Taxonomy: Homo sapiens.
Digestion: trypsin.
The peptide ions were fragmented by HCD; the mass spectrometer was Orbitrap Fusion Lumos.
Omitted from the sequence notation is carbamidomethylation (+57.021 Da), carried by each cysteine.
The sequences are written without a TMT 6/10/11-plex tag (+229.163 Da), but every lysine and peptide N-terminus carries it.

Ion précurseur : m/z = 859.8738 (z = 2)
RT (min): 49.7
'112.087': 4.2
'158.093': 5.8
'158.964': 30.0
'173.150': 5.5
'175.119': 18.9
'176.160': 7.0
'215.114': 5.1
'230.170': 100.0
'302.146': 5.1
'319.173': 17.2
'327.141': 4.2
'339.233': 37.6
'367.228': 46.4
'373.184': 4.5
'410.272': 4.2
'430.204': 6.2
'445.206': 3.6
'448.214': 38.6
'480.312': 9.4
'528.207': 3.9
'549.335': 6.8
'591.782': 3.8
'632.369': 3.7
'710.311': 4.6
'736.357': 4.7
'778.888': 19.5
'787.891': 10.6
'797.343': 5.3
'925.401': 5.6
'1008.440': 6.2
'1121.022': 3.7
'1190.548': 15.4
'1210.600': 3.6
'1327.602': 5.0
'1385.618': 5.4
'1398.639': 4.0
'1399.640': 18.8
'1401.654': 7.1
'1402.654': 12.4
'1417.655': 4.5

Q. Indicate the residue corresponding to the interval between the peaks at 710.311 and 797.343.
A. A difference of 87.032 is observed; it matches serine (S), residue mass 87.032.

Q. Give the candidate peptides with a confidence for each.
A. HLS[Phospho]M[Oxidation]QSFDESGR
Confidence in the match: 99%

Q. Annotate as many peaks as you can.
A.
112.09 → Imm-R-NH3
158.09 → y1-NH3
175.12 → y1
215.11 → y2-NH3
230.17 → tag ion
302.15 → y3-NH3
319.17 → y3
339.23 → a1
367.23 → b1
430.20 → y4-H2O
448.21 → y4
480.31 → b2
528.21 → y9-NH3(2+)
549.34 → b3-H3PO4
710.31 → y6
797.34 → y7
925.40 → y8
1008.44 → y9-CH4SO

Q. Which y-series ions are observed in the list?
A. y1, y3, y4, y6, y7 and y8.

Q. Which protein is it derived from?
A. Ninein (NIN, Q8N4C6), residues 267 to 278.